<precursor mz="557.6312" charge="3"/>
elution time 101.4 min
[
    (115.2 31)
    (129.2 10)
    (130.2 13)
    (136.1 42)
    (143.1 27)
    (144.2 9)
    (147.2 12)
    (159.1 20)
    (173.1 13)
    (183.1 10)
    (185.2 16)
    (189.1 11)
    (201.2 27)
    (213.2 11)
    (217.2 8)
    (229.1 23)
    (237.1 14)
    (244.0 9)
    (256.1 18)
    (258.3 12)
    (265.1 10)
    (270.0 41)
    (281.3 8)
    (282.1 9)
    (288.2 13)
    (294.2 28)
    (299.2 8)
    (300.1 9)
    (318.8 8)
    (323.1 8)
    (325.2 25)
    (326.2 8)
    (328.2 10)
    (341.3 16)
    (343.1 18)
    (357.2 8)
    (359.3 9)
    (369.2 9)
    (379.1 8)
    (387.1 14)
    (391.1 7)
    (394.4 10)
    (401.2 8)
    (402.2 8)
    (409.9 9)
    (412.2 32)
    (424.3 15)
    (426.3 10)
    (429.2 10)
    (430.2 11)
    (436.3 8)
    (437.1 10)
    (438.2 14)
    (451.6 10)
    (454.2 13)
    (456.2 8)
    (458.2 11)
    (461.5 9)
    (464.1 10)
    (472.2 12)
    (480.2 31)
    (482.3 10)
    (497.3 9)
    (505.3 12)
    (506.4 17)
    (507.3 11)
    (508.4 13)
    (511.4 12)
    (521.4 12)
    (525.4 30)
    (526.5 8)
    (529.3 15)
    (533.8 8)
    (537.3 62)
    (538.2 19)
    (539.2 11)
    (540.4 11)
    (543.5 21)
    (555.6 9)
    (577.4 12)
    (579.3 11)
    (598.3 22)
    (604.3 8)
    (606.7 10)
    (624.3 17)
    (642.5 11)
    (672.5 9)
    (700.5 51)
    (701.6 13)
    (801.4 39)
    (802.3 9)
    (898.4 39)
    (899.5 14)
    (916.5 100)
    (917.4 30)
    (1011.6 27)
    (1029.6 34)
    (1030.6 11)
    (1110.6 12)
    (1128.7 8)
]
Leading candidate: AALSSIVLDTYGWFK
ID confidence: 0.99
Share of listed intensity explained: 44%
Bond coverage: 13 of 14
Precursor neutral mass: 1669.872 Da
Explained peaks: 147.2 y1+; 294.2 y2+; 480.2 y3+; 537.3 y4+; 700.5 y5+; 801.4 y6+; 916.5 y7+; 1029.6 y8+; 1128.7 y9+; 143.1 b2+; 256.1 b3+; 343.1 b4+; 430.2 b5+; 543.5 b6+; 642.5 b7+; 325.2 b4-H2O+; 525.4 b6-H2O+; 115.2 a2+; 136.1 immonium Y; 159.1 immonium W; 526.5 b6-H2O+ isotope; 538.2 y4+ isotope; 701.6 y5+ isotope; 802.3 y6+ isotope; 917.4 y7+ isotope; 1030.6 y8+ isotope

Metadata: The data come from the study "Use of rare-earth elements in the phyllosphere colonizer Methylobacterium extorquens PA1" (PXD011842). Species of origin: Methylorubrum extorquens PA1. Recorded for this sample: strain: PA1; material: bacterial cells. The protease here was trypsin. The instrument was Orbitrap Fusion, and the fragmentation method was HCD. MS2 resolution: low (0.5 m/z tolerance).